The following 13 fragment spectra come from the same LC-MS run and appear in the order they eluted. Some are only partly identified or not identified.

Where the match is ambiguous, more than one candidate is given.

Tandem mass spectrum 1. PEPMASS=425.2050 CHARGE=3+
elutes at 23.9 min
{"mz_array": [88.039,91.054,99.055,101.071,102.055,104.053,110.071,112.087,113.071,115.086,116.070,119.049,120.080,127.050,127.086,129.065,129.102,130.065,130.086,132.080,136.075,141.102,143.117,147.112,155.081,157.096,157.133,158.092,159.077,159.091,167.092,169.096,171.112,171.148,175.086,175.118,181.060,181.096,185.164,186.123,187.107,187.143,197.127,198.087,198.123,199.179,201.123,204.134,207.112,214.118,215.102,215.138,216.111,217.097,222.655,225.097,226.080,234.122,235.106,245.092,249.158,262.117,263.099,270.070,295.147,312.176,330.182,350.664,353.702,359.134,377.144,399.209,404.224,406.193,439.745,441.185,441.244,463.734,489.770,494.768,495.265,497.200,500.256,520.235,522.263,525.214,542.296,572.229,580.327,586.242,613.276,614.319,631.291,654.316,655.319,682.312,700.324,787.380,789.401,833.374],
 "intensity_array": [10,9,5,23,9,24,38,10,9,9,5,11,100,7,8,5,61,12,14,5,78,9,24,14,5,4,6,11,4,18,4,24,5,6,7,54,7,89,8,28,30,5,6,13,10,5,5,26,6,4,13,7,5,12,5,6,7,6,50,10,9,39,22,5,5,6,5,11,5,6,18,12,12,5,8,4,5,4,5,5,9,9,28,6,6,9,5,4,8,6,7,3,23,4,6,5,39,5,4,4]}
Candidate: QNGWGVMTSHR as its M+1 isotope
Estimated probability: 0.85
Lower-ranked matches: nothing close
Chemical formula: C53H81N19O16S
Measured neutral mass: 1272.593 Da (M+1 peak)
Residues whose order the peaks leave open: Q1-W4, G5-V6
Identified fragments:
| m/z | ion |
|---|---|
| 101.071 | a1 |
| 104.053 | Imm-M |
| 110.071 | Imm-H |
| 112.087 | Imm-R-NH3 |
| 158.092 | y1-NH3 |
| 159.091 | Imm-W |
| 175.118 | y1 |
| 225.097 | b2-H2O |
| 226.080 | b2-NH3 |
| 295.147 | y2-NH3 |
| 312.176 | y2 |
| 399.209 | y3 |
| 500.256 | y4 |
| 525.214 | b5-H2O |
| 631.291 | y5 |
| 787.380 | y7 |

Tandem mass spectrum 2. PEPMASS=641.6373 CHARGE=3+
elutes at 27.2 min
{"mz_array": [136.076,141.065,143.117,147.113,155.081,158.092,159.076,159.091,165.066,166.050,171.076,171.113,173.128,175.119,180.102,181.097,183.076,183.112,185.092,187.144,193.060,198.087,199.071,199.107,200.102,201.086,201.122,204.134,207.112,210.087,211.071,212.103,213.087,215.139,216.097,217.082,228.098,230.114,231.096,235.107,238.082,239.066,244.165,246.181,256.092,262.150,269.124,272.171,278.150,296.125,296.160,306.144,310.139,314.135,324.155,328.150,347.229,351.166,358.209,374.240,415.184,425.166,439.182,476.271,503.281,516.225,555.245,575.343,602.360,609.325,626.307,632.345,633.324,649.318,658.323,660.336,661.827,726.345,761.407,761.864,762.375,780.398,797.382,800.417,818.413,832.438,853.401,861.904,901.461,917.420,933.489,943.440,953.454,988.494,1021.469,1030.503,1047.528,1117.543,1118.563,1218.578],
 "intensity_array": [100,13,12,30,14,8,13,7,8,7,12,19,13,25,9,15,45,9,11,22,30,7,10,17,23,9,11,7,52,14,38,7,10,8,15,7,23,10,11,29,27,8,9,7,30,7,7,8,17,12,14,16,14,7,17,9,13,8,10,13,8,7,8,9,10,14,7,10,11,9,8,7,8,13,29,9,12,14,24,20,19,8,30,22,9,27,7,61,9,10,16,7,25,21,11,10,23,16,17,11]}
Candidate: AQEAAEAAREDFAATSQR as its M+1 isotope
Estimated probability: 0.99
Lower-ranked matches: nothing close
Chemical formula: C78H124N26O31
Measured neutral mass: 1921.890 Da (M+1 peak)
Residues whose order the peaks leave open: A1-Q2, A8-D11, A13-Q17
Identified fragments:
| m/z | ion |
|---|---|
| 158.092 | y1-NH3 |
| 175.119 | y1 |
| 183.076 | b2-NH3 |
| 200.102 | b2 |
| 626.307 | y11²⁺ |
| 633.324 | y6 |
| 661.827 | y12²⁺ |
| 726.345 | y13²⁺ |
| 761.864 | y14²⁺ |
| 780.398 | y7 |
| 797.382 | y15²⁺ |
| 861.904 | y16²⁺ |
| 917.420 | y17-NH3²⁺ |

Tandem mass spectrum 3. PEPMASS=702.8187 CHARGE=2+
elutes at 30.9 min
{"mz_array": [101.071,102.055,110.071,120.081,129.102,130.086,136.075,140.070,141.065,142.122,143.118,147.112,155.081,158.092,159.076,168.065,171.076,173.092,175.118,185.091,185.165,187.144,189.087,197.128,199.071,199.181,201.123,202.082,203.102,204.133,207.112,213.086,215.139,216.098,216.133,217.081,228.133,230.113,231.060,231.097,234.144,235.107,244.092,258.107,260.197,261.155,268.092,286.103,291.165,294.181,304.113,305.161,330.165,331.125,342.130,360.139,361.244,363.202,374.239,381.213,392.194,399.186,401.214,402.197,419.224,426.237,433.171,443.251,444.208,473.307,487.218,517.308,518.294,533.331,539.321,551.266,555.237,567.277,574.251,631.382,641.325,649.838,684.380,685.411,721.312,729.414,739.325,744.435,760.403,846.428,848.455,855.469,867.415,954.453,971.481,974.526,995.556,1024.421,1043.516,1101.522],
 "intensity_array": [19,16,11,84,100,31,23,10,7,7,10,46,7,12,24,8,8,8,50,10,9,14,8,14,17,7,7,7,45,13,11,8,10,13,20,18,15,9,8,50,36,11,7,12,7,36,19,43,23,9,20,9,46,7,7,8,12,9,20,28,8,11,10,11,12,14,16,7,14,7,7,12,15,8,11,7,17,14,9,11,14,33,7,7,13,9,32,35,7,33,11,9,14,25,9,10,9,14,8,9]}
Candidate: [+27.9949]-STSFSKGDADFSK
Estimated probability: 0.90
Lower-ranked matches: nothing close
Chemical formula: C60H89N15O24
Measured neutral mass: 1403.623 Da
Residues whose order the peaks leave open: S1-T2, G7-D8, A9-D10
Identified fragments:
| m/z | ion |
|---|---|
| 120.081 | Imm-F |
| 129.102 | y1-H2O |
| 130.086 | y1-NH3 |
| 147.112 | y1 |
| 189.087 | a2 |
| 199.071 | b2-H2O |
| 216.133 | y2-H2O |
| 217.081 | b2 |
| 234.144 | y2 |
| 244.092 | GDA internal |
| 286.103 | b3-H2O |
| 304.113 | b3 |
| 363.202 | y3-H2O |
| 381.213 | y3 |
| 433.171 | b4-H2O |
| 551.266 | y10²⁺ |
| 567.277 | y5 |
| 721.312 | y7-H2O |
| 739.325 | y7 |
| 867.415 | y8 |
| 954.453 | y9 |
| 1024.421 | b10 |
| 1101.522 | y10 |

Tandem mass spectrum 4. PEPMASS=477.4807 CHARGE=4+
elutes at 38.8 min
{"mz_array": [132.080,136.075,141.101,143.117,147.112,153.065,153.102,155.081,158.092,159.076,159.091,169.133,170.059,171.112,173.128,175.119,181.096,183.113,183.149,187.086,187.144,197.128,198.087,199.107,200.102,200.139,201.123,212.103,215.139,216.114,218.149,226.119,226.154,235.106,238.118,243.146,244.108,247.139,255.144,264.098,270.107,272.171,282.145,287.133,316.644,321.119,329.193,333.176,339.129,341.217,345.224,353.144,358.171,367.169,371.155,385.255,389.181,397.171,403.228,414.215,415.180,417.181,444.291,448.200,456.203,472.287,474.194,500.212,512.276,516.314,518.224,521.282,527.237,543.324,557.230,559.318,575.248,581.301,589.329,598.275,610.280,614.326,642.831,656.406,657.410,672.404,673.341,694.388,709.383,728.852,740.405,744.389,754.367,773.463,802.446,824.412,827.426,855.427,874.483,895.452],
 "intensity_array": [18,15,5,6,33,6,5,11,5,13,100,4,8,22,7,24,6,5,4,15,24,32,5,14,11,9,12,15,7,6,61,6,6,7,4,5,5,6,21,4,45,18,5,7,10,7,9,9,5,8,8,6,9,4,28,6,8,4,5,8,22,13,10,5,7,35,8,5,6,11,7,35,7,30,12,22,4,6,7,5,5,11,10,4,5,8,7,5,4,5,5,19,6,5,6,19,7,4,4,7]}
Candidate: none found
Measured neutral mass: 1905.894 Da

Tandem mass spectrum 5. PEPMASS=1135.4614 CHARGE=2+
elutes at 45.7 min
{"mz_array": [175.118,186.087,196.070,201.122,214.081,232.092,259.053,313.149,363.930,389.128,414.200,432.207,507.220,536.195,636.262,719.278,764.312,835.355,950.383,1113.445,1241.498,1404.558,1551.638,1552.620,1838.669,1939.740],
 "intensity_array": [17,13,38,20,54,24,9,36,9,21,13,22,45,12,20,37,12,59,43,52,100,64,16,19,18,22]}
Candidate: [+57.0215]-SSVTGDDFYGAYDAQEC[+57.0215]AEK
Estimated probability: 0.75
Lower-ranked matches: nothing close
Measured neutral mass: 2268.908 Da
Identified fragments:
| m/z | ion |
|---|---|
| 201.122 | VT internal |
| 214.081 | b2-H2O |
| 232.092 | b2 |
| 313.149 | b3-H2O |
| 389.128 | TGDD internal |
| 414.200 | b4-H2O |
| 432.207 | b4 |
| 507.220 | y4 |
| 636.262 | y5 |
| 719.278 | b7 |
| 764.312 | y6 |
| 835.355 | y7 |
| 950.383 | y8 |
| 1113.445 | y9 |
| 1241.498 | y11 |
| 1404.558 | y12 |
| 1551.638 | y13 |
| 1939.740 | y17 |

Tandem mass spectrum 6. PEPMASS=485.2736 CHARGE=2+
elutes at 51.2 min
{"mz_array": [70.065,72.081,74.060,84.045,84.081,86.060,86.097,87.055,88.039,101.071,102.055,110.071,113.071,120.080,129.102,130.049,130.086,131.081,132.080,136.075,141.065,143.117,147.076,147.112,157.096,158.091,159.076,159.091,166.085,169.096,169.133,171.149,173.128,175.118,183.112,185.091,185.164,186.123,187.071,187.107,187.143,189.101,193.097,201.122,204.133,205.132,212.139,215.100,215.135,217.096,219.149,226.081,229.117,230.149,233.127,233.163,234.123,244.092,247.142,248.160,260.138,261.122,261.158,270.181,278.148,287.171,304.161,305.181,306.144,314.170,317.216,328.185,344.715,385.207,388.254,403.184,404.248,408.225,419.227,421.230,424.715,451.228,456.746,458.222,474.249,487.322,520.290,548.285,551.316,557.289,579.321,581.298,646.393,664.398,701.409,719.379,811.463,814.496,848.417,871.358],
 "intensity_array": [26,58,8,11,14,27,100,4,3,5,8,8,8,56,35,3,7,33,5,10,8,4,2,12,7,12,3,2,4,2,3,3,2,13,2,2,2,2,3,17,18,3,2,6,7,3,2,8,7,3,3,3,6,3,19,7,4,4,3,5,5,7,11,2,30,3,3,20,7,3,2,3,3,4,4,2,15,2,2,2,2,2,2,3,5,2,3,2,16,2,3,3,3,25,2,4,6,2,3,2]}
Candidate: [+57.0215]-TFLFVGTK
Estimated probability: 0.85
Lower-ranked matches: nothing close
Chemical formula: C47H72N10O12
Measured neutral mass: 968.533 Da
Residues whose order the peaks leave open: none
Identified fragments:
| m/z | ion |
|---|---|
| 72.081 | Imm-V |
| 74.060 | Imm-T |
| 84.081 | Imm-K-NH3 |
| 86.097 | Imm-L/I |
| 120.080 | Imm-F |
| 129.102 | y1-H2O |
| 130.086 | y1-NH3 |
| 131.081 | a1 |
| 147.112 | y1 |
| 157.096 | VG internal |
| 159.076 | b1 |
| 219.149 | FV-CO internal |
| 230.149 | y2-H2O |
| 233.163 | FL-CO internal |
| 247.142 | FV internal |
| 248.160 | y2 |
| 261.158 | FL internal |
| 278.148 | a2 |
| 287.171 | y3-H2O |
| 305.181 | y3 |
| 306.144 | b2 |
| 404.248 | y4 |
| 408.225 | FLF internal |
| 419.227 | b3 |
| 548.285 | b4-H2O |
| 551.316 | y5 |
| 646.393 | y6-H2O |
| 664.398 | y6 |
| 811.463 | y7 |

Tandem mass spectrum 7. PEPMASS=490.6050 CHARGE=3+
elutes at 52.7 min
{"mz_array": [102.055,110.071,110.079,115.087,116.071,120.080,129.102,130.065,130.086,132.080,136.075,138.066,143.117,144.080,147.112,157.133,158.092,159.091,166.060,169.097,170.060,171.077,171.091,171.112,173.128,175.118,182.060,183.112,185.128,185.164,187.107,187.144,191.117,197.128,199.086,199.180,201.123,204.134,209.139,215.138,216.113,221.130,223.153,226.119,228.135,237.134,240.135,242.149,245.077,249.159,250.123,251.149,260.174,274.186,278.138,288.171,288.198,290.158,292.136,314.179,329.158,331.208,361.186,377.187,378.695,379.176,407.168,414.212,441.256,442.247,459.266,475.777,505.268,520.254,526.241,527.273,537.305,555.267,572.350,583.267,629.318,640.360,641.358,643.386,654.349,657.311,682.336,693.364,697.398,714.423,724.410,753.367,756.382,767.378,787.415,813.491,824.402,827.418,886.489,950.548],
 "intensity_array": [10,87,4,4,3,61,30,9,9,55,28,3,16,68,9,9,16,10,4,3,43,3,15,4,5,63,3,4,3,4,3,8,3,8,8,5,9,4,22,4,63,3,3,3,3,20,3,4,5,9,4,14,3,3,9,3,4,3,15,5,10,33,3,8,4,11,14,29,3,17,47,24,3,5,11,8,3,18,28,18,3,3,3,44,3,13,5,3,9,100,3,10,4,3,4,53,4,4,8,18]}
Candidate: [+57.0215]-WYIHVAALQGVR
Estimated probability: 0.75
Lower-ranked matches: nothing close
Measured neutral mass: 1468.793 Da
Identified fragments:
| m/z | ion |
|---|---|
| 110.071 | Imm-H |
| 136.075 | Imm-Y |
| 143.117 | VA-CO internal |
| 157.133 | AL-CO internal |
| 158.092 | y1-NH3 |
| 159.091 | Imm-W |
| 171.112 | VA internal |
| 175.118 | y1 |
| 185.128 | AL internal |
| 209.139 | HV-CO internal |
| 216.113 | a1 |
| 223.153 | IH-CO internal |
| 237.134 | HV internal |
| 242.149 | LQ internal |
| 251.149 | IH internal |
| 274.186 | y2 |
| 314.179 | y3-NH3 |
| 329.158 | b4²⁺ |
| 331.208 | y3 |
| 378.695 | b5²⁺ |
| 379.176 | a2 |
| 407.168 | b2 |
| 414.212 | b6²⁺ |
| 441.256 | y4-H2O |
| 459.266 | y4 |
| 475.777 | y9²⁺ |
| 520.254 | b3 |
| 572.350 | y5 |
| 629.318 | a4 |
| 643.386 | y6 |
| 657.311 | b4 |
| 697.398 | y7-NH3 |
| 714.423 | y7 |
| 756.382 | b5 |
| 813.491 | y8 |
| 827.418 | b6 |
| 950.548 | y9 |

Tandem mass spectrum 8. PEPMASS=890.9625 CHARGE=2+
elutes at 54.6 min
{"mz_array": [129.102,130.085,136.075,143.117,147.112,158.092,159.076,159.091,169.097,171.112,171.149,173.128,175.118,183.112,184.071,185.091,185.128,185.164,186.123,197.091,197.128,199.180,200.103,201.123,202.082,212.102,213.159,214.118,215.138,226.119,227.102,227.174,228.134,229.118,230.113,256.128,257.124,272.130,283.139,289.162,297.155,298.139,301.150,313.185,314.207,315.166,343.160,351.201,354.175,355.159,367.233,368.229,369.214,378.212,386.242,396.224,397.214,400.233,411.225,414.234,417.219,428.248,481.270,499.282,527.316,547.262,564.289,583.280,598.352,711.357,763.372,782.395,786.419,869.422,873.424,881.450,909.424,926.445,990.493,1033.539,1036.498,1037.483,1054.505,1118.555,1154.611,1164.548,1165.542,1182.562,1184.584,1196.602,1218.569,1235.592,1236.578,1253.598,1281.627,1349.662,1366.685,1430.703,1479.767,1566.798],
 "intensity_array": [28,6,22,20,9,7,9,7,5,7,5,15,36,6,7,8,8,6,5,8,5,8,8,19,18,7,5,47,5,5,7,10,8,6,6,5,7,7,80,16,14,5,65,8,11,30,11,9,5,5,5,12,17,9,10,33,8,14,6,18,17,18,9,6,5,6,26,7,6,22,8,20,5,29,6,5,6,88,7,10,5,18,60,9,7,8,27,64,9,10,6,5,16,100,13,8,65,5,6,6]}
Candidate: VNSILAQQGSAFFQNR as its M+1 isotope
Estimated probability: 0.99
Lower-ranked matches: nothing close
Chemical formula: C78H122N24O24
Measured neutral mass: 1779.910 Da (M+1 peak)
Residues whose order the peaks leave open: V1-N2
Identified fragments:
| m/z | ion |
|---|---|
| 158.092 | y1-NH3 |
| 159.076 | SA internal |
| 173.128 | SI-CO internal |
| 175.118 | y1 |
| 183.112 | SI-H2O internal |
| 184.071 | NS-H2O internal |
| 185.128 | LA internal |
| 186.123 | a2 |
| 197.091 | b2-NH3 |
| 199.180 | IL-CO internal |
| 200.103 | AQ internal |
| 201.123 | SI internal |
| 202.082 | NS internal |
| 214.118 | b2 |
| 227.174 | IL internal |
| 257.124 | QQ internal |
| 283.139 | b3-H2O |
| 289.162 | y2 |
| 297.155 | NSI-H2O internal |
| 301.150 | b3 |
| 313.185 | LAQ internal |
| 314.207 | SIL internal |
| 315.166 | NSI internal |
| 386.242 | a4 |
| 396.224 | b4-H2O |
| 414.234 | b4 |
| 417.219 | y3 |
| 428.248 | NSIL internal |
| 527.316 | b5 |
| 547.262 | y4-NH3 |
| 564.289 | y4 |
| 598.352 | b6 |
| 711.357 | y5 |
| 782.395 | y6 |
| 869.422 | y7 |
| 881.450 | prec-H2O²⁺ |
| 909.424 | y8-NH3 |
| 926.445 | y8 |
| 1036.498 | y9-H2O |
| 1037.483 | y9-NH3 |
| 1054.505 | y9 |
| 1164.548 | y10-H2O |
| 1165.542 | y10-NH3 |
| 1182.562 | y10 |
| 1235.592 | y11-H2O |
| 1236.578 | y11-NH3 |
| 1253.598 | y11 |
| 1349.662 | y12-NH3 |
| 1366.685 | y12 |
| 1479.767 | y13 |
| 1566.798 | y14 |

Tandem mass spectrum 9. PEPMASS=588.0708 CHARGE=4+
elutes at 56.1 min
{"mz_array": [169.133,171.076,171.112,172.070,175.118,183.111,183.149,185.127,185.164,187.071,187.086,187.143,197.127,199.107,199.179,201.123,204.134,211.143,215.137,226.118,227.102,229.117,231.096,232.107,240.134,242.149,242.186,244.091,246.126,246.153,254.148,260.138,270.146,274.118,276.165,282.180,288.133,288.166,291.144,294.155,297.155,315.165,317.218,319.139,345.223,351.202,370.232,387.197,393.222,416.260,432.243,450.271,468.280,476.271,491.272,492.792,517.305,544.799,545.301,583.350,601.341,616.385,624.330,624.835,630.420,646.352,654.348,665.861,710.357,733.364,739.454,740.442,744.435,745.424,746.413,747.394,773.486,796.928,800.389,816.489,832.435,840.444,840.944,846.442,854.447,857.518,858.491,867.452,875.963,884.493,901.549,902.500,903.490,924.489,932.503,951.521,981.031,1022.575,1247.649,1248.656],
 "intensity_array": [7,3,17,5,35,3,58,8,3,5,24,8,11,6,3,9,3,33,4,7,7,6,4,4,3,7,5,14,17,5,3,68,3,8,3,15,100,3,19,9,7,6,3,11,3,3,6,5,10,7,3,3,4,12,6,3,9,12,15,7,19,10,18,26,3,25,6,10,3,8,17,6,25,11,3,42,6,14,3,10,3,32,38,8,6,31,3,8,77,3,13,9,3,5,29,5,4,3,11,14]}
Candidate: TWVPLASVYELHPDRPTPLR as its M+2 isotope
Estimated probability: 0.99
Lower-ranked matches: nothing close
Chemical formula: C109H167N29O29
Measured neutral mass: 2348.254 Da (M+2 peak)
Residues whose order the peaks leave open: T1-W2, V8-Y9, P16-L19
Identified fragments:
| m/z | ion |
|---|---|
| 169.133 | VP-CO internal |
| 171.112 | PT-CO internal |
| 175.118 | y1 |
| 183.149 | PL-CO internal |
| 185.127 | LA internal |
| 197.127 | VP internal |
| 199.107 | PT internal |
| 211.143 | PL internal |
| 260.138 | a2 |
| 282.180 | PLA internal |
| 288.133 | b2 |
| 370.232 | y6²⁺ |
| 387.197 | b3 |
| 468.280 | PLASV internal |
| 476.271 | y8²⁺ |
| 544.799 | y9²⁺ |
| 545.301 | y9²⁺ isotope |
| 583.350 | y5 |
| 601.341 | y10²⁺ |
| 665.861 | y11²⁺ |
| 739.454 | y6 |
| 747.394 | b13²⁺ |
| 796.928 | y13²⁺ |
| 840.444 | y14²⁺ |
| 840.944 | y14²⁺ isotope |
| 867.452 | y15-NH3²⁺ |
| 875.963 | y15²⁺ |
| 932.503 | y16²⁺ |
| 981.031 | y17²⁺ |

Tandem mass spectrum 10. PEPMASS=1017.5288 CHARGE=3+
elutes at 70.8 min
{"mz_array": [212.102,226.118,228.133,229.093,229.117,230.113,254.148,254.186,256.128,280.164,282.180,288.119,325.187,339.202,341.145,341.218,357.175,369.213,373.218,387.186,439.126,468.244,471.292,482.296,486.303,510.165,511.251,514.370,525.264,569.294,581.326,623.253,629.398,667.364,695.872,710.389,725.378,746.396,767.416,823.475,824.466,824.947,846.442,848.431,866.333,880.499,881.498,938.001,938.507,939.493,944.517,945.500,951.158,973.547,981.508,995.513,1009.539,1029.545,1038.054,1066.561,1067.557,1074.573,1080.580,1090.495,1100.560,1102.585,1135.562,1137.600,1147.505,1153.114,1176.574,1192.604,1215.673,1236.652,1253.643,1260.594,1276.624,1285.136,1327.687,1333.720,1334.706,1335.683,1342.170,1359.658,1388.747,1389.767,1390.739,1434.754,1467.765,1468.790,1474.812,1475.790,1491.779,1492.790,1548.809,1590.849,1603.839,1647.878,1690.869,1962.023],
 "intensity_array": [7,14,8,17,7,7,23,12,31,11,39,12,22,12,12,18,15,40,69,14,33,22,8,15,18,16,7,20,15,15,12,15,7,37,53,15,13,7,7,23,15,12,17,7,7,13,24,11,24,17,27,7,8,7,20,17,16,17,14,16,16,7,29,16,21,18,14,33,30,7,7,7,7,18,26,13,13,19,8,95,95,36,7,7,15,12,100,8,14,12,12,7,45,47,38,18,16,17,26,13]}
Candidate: LSPAIGELAC[+57.0215]YDIVGTPGVAADLSH[+57.0215]IPTR
Estimated probability: 0.25
Lower-ranked matches: LSPAIGELAC[+57.0215]YDIVGTPGVAAD[+57.0215]LSHIPTR 0.20; LSPAIGELAC[+57.0215]YD[+57.0215]IVGTPGVAADLSHIPTR 0.15; LSPAIGE[+57.0215]LAC[+57.0215]YDIVGTPGVAADLSHIPTR 0.10
Localization is not certain.
Measured neutral mass: 3049.565 Da
Identified fragments for the leading candidate:
| m/z | ion |
|---|---|
| 228.133 | GVA internal |
| 254.148 | PGV internal |
| 256.128 | SPA internal |
| 280.164 | b3-H2O |
| 282.180 | PAI internal |
| 325.187 | PGVA internal |
| 339.202 | PAIG internal |
| 341.218 | a4 |
| 357.175 | VAAD internal |
| 369.213 | b4 |
| 373.218 | y3 |
| 387.186 | ADLS internal |
| 439.126 | C[+57.0215]YD internal |
| 468.244 | PAIGE internal |
| 482.296 | b5 |
| 486.303 | y4 |
| 510.165 | AC[+57.0215]YD internal |
| 511.251 | PGVAAD internal |
| 525.264 | y9-NH3²⁺ |
| 581.326 | PAIGEL internal |
| 695.872 | y13²⁺ |
| 746.396 | y14²⁺ |
| 767.416 | y6 |
| 880.499 | y7 |
| 938.507 | y18²⁺ |
| 995.513 | y8 |
| 1066.561 | y9 |
| 1067.557 | y9 isotope |
| 1135.562 | y21²⁺ |
| 1137.600 | y10 |
| 1236.652 | y11 |
| 1276.624 | y24-NH3²⁺ |
| 1285.136 | y24²⁺ |
| 1390.739 | y13 |
| 1491.779 | y14 |
| 1492.790 | y14 isotope |
| 1548.809 | y15 |
| 1647.878 | y16 |

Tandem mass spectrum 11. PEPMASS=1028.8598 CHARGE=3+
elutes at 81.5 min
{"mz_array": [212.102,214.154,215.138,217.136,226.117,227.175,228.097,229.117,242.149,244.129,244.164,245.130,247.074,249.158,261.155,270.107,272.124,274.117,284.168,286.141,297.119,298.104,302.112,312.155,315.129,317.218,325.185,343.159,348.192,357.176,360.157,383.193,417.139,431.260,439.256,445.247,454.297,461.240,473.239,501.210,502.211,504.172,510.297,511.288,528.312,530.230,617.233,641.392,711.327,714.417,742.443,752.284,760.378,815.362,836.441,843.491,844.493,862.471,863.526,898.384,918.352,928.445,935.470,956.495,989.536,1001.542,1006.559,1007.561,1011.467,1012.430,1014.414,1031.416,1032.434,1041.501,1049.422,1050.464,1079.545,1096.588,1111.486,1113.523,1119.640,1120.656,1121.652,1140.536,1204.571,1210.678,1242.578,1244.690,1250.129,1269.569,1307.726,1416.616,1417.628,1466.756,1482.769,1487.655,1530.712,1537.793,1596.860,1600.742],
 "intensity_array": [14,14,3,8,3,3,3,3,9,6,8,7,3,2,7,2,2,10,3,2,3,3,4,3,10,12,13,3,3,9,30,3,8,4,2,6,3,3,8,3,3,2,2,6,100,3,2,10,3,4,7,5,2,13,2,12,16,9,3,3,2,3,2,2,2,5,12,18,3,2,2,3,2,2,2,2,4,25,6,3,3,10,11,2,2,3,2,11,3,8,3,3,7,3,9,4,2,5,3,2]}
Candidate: LMDILSNEDNTEIISWLPHGNGFIINK as its M+1 isotope
Estimated probability: 0.85
Lower-ranked matches: nothing close
Chemical formula: C138H215N35O43S
Measured neutral mass: 3083.558 Da (M+1 peak)
Residues whose order the peaks leave open: L1-M2, L5-I14, S15-L17, P18-H19, G20-F23, N26-K27
Identified fragments:
| m/z | ion |
|---|---|
| 217.136 | a2 |
| 244.129 | y2-NH3 |
| 244.164 | y4²⁺ |
| 245.130 | b2 |
| 261.155 | y2 |
| 360.157 | b3 |
| 445.247 | a4 |
| 473.239 | b4 |
| 862.471 | y8 |
| 1096.588 | y10 |
| 1482.769 | y13 |

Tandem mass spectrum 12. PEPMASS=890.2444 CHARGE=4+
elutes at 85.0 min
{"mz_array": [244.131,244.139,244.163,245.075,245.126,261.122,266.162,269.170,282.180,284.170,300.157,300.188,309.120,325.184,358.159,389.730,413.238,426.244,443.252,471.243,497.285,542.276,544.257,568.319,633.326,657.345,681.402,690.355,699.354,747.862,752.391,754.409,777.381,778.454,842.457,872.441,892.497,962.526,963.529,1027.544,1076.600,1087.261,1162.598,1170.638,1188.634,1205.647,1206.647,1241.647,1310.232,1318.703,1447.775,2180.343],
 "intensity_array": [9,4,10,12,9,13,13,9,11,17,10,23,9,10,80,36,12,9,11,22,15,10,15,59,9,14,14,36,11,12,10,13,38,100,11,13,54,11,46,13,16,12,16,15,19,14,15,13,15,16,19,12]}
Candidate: SVLEDIIAVEISKDADIGKIELEIANPIAAAAHK as its M+1 isotope
Estimated probability: 0.90
Lower-ranked matches: nothing close
Chemical formula: C158H266N40O52
Measured neutral mass: 3556.948 Da (M+1 peak)
Residues whose order the peaks leave open: S1-L3, E4-D5, I7-I20, E21-L22, H33-K34
Identified fragments:
| m/z | ion |
|---|---|
| 245.075 | ED internal |
| 266.162 | y2-H2O |
| 282.180 | b3-H2O |
| 284.170 | y2 |
| 300.188 | b3 |
| 325.184 | NPI internal |
| 358.159 | LED internal |
| 389.730 | y8²⁺ |
| 413.238 | DIIA internal |
| 426.244 | y4 |
| 471.243 | LEDI internal |
| 497.285 | y5 |
| 544.257 | b5 |
| 568.319 | y6 |
| 657.345 | b6 |
| 681.402 | y7 |
| 778.454 | y8 |
| 892.497 | y9 |
| 963.529 | y10 |
| 1076.600 | y11 |
| 1188.634 | y12-NH3 |
| 1205.647 | y12 |
| 1206.647 | y12 isotope |
| 1447.775 | y14 |

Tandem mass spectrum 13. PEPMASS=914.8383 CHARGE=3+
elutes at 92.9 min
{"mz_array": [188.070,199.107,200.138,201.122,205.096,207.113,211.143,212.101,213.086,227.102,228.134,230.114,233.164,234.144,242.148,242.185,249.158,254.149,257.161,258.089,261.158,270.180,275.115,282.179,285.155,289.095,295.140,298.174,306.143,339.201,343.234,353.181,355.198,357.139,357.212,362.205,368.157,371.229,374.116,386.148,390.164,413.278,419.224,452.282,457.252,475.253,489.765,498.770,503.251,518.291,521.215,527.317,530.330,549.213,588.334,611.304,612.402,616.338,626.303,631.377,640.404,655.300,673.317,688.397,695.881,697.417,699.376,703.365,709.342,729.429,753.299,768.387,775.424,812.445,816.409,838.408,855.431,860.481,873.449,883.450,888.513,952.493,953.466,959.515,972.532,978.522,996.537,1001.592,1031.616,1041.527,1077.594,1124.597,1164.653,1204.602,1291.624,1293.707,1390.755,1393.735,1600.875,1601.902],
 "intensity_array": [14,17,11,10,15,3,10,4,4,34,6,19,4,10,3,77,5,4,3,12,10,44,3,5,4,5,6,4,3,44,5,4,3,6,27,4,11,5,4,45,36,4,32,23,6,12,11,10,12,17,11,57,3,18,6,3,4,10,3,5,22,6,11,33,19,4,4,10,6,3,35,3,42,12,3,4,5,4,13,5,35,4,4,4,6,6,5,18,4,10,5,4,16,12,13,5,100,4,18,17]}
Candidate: [+57.0215]-VISLGIGDTTQPIPEYILSGLVGGASK
Estimated probability: 0.75
Lower-ranked matches: nothing close
Measured neutral mass: 2741.493 Da
Identified fragments:
| m/z | ion |
|---|---|
| 199.107 | PE-CO internal |
| 201.122 | IS internal |
| 211.143 | PI internal |
| 212.101 | TQ-H2O internal |
| 227.102 | PE internal |
| 228.134 | GIG internal |
| 230.114 | TQ internal |
| 234.144 | y2 |
| 242.185 | a2 |
| 270.180 | b2 |
| 285.155 | VGGA internal |
| 339.201 | b3-H2O |
| 357.212 | b3 |
| 362.205 | y4 |
| 371.229 | ISLG internal |
| 390.164 | PEY internal |
| 419.224 | y5 |
| 452.282 | b4-H2O |
| 503.251 | IPEY internal |
| 518.291 | y6 |
| 527.317 | b5 |
| 612.402 | a6 |
| 631.377 | y7 |
| 640.404 | b6 |
| 688.397 | y8 |
| 695.881 | y14²⁺ |
| 697.417 | b7 |
| 703.365 | PEYILS internal |
| 775.424 | y9 |
| 812.445 | b8 |
| 888.513 | y10 |
| 996.537 | b10-H2O |
| 1001.592 | y11 |
| 1124.597 | b11-H2O |
| 1164.653 | y12 |
| 1293.707 | y13 |
| 1390.755 | y14 |
| 1600.875 | y16 |

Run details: The sample originates from Phaeodactylum tricornutum. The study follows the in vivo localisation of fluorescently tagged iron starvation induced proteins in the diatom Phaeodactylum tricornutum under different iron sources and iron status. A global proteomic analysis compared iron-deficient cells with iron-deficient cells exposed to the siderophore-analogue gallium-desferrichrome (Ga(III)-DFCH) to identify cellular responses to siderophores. Sample details: material: cells. The digest was prepared with trypsin. MS instrument: Q Exactive Plus.